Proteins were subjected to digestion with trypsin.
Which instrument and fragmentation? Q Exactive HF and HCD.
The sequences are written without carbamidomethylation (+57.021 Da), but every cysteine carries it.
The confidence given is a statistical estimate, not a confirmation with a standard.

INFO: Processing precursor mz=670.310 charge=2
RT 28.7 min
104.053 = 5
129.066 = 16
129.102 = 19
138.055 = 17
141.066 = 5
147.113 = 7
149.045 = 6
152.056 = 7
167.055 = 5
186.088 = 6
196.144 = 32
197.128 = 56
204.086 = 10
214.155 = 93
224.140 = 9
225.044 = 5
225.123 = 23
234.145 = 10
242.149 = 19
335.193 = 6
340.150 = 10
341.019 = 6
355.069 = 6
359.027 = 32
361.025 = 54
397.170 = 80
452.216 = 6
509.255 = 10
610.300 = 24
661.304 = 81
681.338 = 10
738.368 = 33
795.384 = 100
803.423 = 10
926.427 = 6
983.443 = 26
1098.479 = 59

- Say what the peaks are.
  y1 +K at 147.113, y2 +S at 234.145, y3 +T at 335.193, y5 +SS at 509.255, y6 +T at 610.300, y7 +A at 681.338, y8 +G at 738.368, y9 +G at 795.384, y10 +M at 926.427, y11 +G at 983.443, y12 +D at 1098.479, b2 +QI at 242.149, y1-H2O at 129.102, b2-H2O at 224.140, b2-NH3 at 225.123, b3-NH3 at 340.150, b4-NH3 at 397.170, a2 at 214.155, precursor-H2O++ at 661.304, int(GA) at 129.066, int(GGA) at 186.088, M immonium at 104.053

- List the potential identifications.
  QIDGMGGATSSTSK (99%)

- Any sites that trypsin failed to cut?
  No site was missed.